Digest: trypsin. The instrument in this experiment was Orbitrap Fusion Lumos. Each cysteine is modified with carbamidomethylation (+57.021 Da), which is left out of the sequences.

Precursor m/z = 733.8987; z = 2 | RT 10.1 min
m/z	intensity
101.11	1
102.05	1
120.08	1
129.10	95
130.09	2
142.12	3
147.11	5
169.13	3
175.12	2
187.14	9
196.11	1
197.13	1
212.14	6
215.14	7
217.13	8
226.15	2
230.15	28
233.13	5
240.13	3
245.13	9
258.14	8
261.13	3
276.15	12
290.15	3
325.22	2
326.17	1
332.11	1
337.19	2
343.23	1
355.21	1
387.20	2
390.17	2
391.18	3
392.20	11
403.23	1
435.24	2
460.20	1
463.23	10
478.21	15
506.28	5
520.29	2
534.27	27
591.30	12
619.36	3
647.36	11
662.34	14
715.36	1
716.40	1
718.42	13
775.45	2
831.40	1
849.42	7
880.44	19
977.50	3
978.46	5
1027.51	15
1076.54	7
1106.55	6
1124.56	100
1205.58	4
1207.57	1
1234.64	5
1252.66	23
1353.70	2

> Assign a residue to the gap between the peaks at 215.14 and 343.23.
Gap 128.09: lysine (K), residue mass 128.09.

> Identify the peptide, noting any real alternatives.
ITKPFFAAISDEK (99%)

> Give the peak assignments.
147.11 [y1], 276.15 [y2], 391.18 [y3], 478.21 [y4], 591.30 [y5], 662.34 [y6], 880.44 [y8], 1027.51 [y9], 1124.56 [y10], 1252.66 [y11], 1353.70 [y12], 215.14 [b2], 343.23 [b3], 403.23 [b7^2], 129.10 [y1-18], 130.09 [y1-17], 258.14 [y2-18], 460.20 [y4-18], 715.36 [y7-18], 1106.55 [y10-18], 1234.64 [y11-18], 197.13 [b2-18], 325.22 [b3-18], 187.14 [a2], 212.14 [internal TK-18], 217.13 [internal PF-28], 226.15 [internal KP], 230.15 [internal TK], 245.13 [internal PF], 290.15 [internal FAA], 332.11 [internal SDE], 392.20 [internal PFF], 463.23 [internal PFFA], 520.29 [internal KPFF], 534.27 [internal PFFAA], 647.36 [internal PFFAAI], 101.11 [immonium K], 102.05 [immonium E], 120.08 [immonium F]